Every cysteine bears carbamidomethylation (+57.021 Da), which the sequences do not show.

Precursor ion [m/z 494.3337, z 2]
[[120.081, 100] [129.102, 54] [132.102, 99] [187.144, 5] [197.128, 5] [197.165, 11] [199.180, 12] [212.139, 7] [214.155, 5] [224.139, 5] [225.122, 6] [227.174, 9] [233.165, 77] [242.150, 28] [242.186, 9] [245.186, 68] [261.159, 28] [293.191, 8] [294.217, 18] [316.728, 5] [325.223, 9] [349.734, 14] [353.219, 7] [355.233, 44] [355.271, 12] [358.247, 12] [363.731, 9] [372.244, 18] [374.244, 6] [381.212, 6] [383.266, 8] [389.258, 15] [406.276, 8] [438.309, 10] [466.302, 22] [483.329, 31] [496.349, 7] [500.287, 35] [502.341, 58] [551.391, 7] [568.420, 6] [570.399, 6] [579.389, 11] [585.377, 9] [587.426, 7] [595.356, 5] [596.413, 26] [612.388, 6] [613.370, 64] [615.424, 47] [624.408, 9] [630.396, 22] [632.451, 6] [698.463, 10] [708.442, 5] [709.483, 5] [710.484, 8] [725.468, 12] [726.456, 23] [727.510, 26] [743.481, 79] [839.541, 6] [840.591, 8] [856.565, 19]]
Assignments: 120.081 (imm. F), 132.102 (y1), 214.155 (internal-IQ-CO), 227.174 (y2-H2O), 233.165 (a2), 242.150 (internal-IQ), 242.186 (internal-LK), 245.186 (y2), 261.159 (b2), 355.233 (y3-H2O), 355.271 (internal-LKI), 363.731 (b6-NH3++), 372.244 (b6++), 389.258 (b3), 483.329 (internal-KIIQ), 502.341 (b4), 587.426 (a5), 615.424 (b5), 710.484 (y6-NH3), 725.468 (b6-H2O), 726.456 (b6-NH3), 727.510 (y6), 743.481 (b6), 839.541 (b7-NH3), 840.591 (y7), 856.565 (b7)
Best hit: FLKIIQLL (99%)
Calculated monoisotopic mass: 986.6528 Da
Order not shown by the fragments: none

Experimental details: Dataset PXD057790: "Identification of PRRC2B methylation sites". The sample was taken from Homo sapiens. Recorded for this sample: strain: HEK 293T; extract: chymotrypsin digest. enzyme=chymotrypsin. Fragmentation: HCD; instrument: Q Exactive.